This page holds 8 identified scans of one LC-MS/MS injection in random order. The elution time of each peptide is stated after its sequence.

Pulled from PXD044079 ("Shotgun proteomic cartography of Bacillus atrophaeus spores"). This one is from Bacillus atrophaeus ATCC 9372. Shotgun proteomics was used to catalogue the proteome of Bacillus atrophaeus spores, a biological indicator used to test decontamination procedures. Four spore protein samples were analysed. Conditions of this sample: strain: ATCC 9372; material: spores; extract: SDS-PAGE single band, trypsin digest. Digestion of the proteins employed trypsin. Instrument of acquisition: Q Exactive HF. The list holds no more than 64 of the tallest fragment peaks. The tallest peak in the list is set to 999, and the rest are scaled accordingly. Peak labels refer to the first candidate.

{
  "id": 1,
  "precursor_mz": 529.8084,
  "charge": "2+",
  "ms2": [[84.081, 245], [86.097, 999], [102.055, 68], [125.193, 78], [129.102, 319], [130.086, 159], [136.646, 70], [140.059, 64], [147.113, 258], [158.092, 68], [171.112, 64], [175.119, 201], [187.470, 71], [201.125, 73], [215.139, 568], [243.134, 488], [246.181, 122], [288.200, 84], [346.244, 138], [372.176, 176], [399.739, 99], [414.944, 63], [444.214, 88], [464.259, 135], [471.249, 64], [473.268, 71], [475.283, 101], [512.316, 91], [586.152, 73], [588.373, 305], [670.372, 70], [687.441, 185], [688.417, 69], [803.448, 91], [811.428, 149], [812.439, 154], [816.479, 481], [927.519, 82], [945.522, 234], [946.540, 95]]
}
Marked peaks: y1 at 147.113; y3 at 346.244; y4 at 475.283; y5 at 588.373; y6 at 687.441; y7 at 816.479; y8 at 945.522; y8++ at 473.268; b2 at 243.134; b3 at 372.176; b4 at 471.249; y1-H2O at 129.102; y1-NH3 at 130.086; y2-NH3 at 201.125; y7-H2O++ at 399.739; y8-H2O at 927.519; y8-H2O++ at 464.259; a2 at 215.139; imm K-NH3 at 84.081; imm L/I at 86.097; imm E at 102.055
Suggested sequence: IEEVIEKAK, probability 99%
Elution time: 30.9 minutes

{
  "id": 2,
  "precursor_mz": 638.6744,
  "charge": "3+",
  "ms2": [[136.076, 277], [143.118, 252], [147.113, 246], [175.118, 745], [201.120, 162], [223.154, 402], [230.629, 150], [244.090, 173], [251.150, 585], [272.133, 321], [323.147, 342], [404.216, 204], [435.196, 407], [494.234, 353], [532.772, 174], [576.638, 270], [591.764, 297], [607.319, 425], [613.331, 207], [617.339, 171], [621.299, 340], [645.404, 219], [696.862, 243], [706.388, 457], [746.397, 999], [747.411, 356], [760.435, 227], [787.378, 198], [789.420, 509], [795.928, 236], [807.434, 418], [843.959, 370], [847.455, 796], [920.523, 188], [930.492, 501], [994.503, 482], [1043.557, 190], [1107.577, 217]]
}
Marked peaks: y1 at 175.118; y5 at 645.404; y6 at 760.435; y7 at 847.455; y8 at 994.503; y9 at 1107.577; b2 at 251.150; b4 at 494.234; b5 at 607.319; b6 at 706.388; b7 at 807.434; b7++ at 404.216; b8 at 920.523; b7-H2O at 789.420; a2 at 223.154; p-CH4SO+++ at 617.339
Suggested sequence: HLNEIVTLM[Oxidation]SDQLTKR, probability 99%
Elution time: 65.2 minutes

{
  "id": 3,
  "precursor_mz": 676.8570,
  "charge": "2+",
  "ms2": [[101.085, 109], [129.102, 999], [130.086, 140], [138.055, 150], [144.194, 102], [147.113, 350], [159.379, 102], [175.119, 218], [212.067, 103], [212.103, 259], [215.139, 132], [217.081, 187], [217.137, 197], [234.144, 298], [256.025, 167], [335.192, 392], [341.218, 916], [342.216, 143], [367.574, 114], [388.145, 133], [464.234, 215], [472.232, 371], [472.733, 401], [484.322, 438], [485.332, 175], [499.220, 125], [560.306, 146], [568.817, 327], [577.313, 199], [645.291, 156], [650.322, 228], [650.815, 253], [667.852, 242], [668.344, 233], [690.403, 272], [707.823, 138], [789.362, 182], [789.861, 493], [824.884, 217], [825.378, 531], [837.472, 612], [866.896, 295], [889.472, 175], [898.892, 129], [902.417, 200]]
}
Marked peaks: y1 at 147.113; y2 at 234.144; y3 at 335.192; y4 at 464.234; y5 at 577.313; y6 at 690.403; y7 at 837.472; y10++ at 568.817; b2 at 217.081; b4 at 388.145; b8 at 889.472; y1-H2O at 129.102; y1-NH3 at 130.086; y10-NH3++ at 560.306; b6-H2O at 645.291; p-H2O++ at 667.852; p-NH3++ at 668.344
Suggested sequence: TDGNKFLIETSK, probability 99%
Elution time: 50.5 minutes

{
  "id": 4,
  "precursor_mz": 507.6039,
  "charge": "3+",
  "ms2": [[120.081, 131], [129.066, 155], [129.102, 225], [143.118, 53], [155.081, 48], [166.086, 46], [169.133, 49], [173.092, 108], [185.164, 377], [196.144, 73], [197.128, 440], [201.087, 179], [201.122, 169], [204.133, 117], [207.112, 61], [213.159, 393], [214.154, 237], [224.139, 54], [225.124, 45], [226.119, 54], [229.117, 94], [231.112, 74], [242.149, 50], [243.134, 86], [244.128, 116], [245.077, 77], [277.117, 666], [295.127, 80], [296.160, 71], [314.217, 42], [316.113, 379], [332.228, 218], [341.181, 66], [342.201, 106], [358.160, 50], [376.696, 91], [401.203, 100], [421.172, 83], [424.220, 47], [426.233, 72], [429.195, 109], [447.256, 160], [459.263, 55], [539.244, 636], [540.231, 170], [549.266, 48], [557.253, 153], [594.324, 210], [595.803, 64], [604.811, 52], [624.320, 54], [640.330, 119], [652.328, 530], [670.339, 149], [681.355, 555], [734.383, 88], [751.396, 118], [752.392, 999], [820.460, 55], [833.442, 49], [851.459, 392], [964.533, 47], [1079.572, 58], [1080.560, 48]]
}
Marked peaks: y2 at 204.133; y3 at 332.228; y4 at 447.256; y5 at 594.324; y6 at 681.355; y6++ at 341.181; y7 at 752.392; y7++ at 376.696; y8 at 851.459; y8++ at 426.233; y10 at 1079.572; y11++ at 604.811; y12++ at 640.330; b2 at 242.149; b5 at 557.253; b6 at 670.339; y1-H2O at 129.102; y3-H2O at 314.217; y7-H2O at 734.383; y8-H2O at 833.442; y11-H2O++ at 595.803; b2-H2O at 224.139; b2-NH3 at 225.124; b3-NH3 at 296.160; b4-H2O at 424.220; b5-H2O at 539.244; b5-NH3 at 540.231; b6-H2O at 652.328; b7-H2O at 751.396; a2 at 214.154; internal AE-CO at 173.092; internal IV-CO at 185.164; internal AE at 201.087; internal DI-CO at 201.122; internal IV at 213.159; internal DI at 229.117; internal DK at 244.128; internal ED at 245.077; internal AED at 316.113; internal EDI at 358.160; internal ASFD at 421.172; internal IAED at 429.195; imm F at 120.081
Suggested sequence: QIAEDIVASFDKGK, probability 99%
Elution time: 89.2 minutes

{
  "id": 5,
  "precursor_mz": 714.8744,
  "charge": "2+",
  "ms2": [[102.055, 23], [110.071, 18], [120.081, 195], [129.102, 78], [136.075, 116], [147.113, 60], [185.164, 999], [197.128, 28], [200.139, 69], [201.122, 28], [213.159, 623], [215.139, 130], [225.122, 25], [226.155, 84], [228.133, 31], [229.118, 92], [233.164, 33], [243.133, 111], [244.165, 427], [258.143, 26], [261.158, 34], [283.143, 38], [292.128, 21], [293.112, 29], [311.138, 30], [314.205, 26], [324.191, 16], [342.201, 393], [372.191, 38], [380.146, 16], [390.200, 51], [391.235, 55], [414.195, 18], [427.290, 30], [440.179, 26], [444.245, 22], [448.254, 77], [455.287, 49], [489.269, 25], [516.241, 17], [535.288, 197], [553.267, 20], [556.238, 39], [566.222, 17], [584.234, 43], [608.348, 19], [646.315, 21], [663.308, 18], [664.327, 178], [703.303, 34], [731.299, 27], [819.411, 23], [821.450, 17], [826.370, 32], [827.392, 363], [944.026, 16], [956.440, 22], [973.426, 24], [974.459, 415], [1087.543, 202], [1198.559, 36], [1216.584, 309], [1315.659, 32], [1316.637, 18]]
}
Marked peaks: y1 at 147.113; y2 at 244.165; y3 at 391.235; y4 at 448.254; y5 at 535.288; y6 at 664.327; y7 at 827.392; y7++ at 414.195; y8 at 974.459; y9 at 1087.543; y10 at 1216.584; y11 at 1315.659; b2 at 213.159; b3 at 342.201; b4 at 455.287; y1-H2O at 129.102; y2-H2O at 226.155; y6-H2O at 646.315; y8-H2O at 956.440; b3-H2O at 324.191; a2 at 185.164; a3 at 314.205; a4 at 427.290; internal VE-CO at 201.122; internal EL-CO at 215.139; internal EL-H2O at 225.122; internal VE at 229.118; internal LF-CO at 233.164; internal EL at 243.133; internal LF at 261.158; internal FY-CO at 283.143; internal SGF at 292.128; internal YE at 293.112; internal FY at 311.138; internal ELF-H2O at 372.191; internal YES at 380.146; internal ELF at 390.200; internal FYE at 440.179; internal VELF at 489.269; internal ELFY at 553.267; imm E at 102.055; imm F at 120.081; imm Y at 136.075
Suggested sequence: LVELFYESGFPK, probability 99%
Elution time: 110.2 minutes

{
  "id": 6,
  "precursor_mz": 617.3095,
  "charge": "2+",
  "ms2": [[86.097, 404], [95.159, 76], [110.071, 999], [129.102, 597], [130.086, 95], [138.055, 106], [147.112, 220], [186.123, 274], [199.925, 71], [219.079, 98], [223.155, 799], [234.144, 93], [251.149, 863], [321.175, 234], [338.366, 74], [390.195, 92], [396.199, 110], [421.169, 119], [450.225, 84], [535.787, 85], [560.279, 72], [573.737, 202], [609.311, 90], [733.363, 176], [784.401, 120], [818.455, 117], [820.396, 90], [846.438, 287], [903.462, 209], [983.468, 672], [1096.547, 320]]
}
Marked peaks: y1 at 147.112; y2 at 234.144; y3 at 321.175; y4 at 450.225; y7 at 820.396; y8 at 983.468; y9 at 1096.547; b2 at 251.149; b6 at 784.401; y1-H2O at 129.102; y1-NH3 at 130.086; b3-H2O at 396.199; a2 at 223.155; internal YEQ at 421.169; imm L/I at 86.097; imm H at 110.071
Suggested sequence: HLYEQLESSK, probability 99%
Elution time: 39.2 minutes

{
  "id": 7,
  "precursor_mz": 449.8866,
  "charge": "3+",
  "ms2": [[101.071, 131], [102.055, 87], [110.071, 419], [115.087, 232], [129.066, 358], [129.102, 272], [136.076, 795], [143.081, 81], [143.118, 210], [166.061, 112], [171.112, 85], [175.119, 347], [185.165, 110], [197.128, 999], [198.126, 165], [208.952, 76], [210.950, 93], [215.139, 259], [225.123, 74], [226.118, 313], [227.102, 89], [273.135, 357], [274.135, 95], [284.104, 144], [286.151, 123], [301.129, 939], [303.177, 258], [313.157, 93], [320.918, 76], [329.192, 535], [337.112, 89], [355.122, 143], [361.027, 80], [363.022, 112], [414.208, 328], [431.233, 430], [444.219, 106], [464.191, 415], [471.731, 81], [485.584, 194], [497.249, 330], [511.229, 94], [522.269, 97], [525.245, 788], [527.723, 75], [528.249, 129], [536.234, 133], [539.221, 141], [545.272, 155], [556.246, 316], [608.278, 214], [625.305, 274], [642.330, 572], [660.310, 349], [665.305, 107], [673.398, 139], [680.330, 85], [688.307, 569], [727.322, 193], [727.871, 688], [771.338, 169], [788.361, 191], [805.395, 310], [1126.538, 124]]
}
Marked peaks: y1 at 175.119; y2 at 303.177; y3 at 431.233; y4 at 545.272; y5 at 642.330; y6 at 805.395; y7++ at 471.731; y2-NH3 at 286.151; y3-NH3 at 414.208; y4-NH3 at 528.249; y5-NH3 at 625.305; y5-NH3++ at 313.157; y6-NH3 at 788.361; b2-H2O at 225.123; b4-H2O at 525.245; b5-H2O at 688.307; a1 at 102.055; a2 at 215.139; internal YHY at 464.191; imm Q at 101.071; imm H at 110.071; imm Y at 136.076
Suggested sequence: EIYHYPNQQR, probability 99%
Elution time: 33.2 minutes

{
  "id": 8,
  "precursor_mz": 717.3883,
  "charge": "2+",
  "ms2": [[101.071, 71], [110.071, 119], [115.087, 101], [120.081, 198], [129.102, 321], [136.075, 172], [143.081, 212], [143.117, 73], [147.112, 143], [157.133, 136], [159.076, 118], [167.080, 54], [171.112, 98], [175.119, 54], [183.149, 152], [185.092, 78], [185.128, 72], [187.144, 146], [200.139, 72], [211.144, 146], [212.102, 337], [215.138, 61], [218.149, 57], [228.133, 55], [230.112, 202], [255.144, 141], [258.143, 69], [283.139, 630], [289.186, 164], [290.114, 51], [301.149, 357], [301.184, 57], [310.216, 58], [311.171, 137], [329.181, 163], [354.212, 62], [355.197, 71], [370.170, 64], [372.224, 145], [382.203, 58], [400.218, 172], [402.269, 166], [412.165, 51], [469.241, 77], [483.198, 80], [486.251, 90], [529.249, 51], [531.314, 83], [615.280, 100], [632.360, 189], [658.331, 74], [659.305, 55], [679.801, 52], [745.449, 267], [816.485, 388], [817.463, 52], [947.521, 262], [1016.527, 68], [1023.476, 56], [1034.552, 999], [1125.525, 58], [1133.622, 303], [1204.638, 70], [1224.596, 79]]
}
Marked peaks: y1 at 147.112; y2 at 218.149; y3 at 289.186; y4 at 402.269; y5 at 531.314; y6 at 632.360; y7 at 745.449; y8 at 816.485; y9 at 947.521; y10 at 1034.552; y11 at 1133.622; b2 at 143.081; b3 at 230.112; b4 at 301.149; b5 at 400.218; y1-H2O at 129.102; y2-H2O at 200.139; b3-H2O at 212.102; b4-H2O at 283.139; b5-H2O at 382.203; b6-H2O at 469.241; a2 at 115.087; a5 at 372.224; internal AV-CO at 143.117; internal AL-CO at 157.133; internal AS at 159.076; internal AV at 171.112; internal AL at 185.128; internal LT-CO at 187.144; internal LT at 215.138; internal SAV at 258.143; internal SMA at 290.114; internal ASAV at 329.181
Suggested sequence: AASAVSMALTEIAAK, probability 99%
Elution time: 104.9 minutes